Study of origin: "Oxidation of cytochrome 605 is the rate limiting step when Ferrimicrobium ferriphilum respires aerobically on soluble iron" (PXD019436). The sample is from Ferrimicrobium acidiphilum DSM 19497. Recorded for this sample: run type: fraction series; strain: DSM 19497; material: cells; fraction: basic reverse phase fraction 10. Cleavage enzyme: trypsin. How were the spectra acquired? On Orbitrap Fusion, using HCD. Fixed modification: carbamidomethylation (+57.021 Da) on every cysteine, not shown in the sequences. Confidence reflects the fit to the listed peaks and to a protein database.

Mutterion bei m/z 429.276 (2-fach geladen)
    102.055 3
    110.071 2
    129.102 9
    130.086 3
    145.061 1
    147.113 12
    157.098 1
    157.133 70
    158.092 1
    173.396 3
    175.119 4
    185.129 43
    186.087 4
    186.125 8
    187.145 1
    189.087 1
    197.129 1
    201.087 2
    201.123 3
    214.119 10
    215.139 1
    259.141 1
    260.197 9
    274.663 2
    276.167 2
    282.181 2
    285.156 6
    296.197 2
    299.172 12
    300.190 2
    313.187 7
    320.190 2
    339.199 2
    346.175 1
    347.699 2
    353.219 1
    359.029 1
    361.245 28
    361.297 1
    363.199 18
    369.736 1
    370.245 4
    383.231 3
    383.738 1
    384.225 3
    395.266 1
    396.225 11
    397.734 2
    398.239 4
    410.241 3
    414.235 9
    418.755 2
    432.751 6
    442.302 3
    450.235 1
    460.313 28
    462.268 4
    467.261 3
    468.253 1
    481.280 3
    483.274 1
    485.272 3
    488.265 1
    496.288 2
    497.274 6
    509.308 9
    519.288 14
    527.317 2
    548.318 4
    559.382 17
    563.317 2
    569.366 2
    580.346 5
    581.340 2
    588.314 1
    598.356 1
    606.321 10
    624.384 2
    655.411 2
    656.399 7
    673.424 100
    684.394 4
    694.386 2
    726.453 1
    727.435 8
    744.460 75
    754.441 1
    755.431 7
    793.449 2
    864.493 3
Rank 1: LANVVTIK
Assignment confidence: almost certain
PTMs: none; Chemical formula: C39H72N10O11; Monoisotopic mass: 856.5382 Da; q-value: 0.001; Observed mass: 856.537 Da; Residues the ladder does not order: none
What each peak is: 129.102: y1-18 | 130.086: y1-17 | 147.113: y1 | 157.133: a2 | 158.092: int(AN-28) | 185.129: b2 | 186.087: int(AN) | 186.125: int(NV-28) | 187.145: int(TI-28) | 197.129: int(TI-18) | 201.123: int(VT) | 214.119: int(NV) | 215.139: int(TI) | 260.197: y2 | 282.181: int(VVT-18) | 285.156: int(ANV) | 299.172: b3 | 300.190: int(VVT) | 313.187: int(NVV) | 361.245: y3 | 370.245: a4 | 384.225: int(ANVV) | 398.239: b4 | 414.235: int(NVVT) | 442.302: y4-18 | 460.313: y4 | 559.382: y5 | 580.346: b6-18 | 598.356: b6 | 655.411: y6-18 | 656.399: y6-17 | 673.424: y6 | 726.453: y7-18 | 727.435: y7-17 | 744.460: y7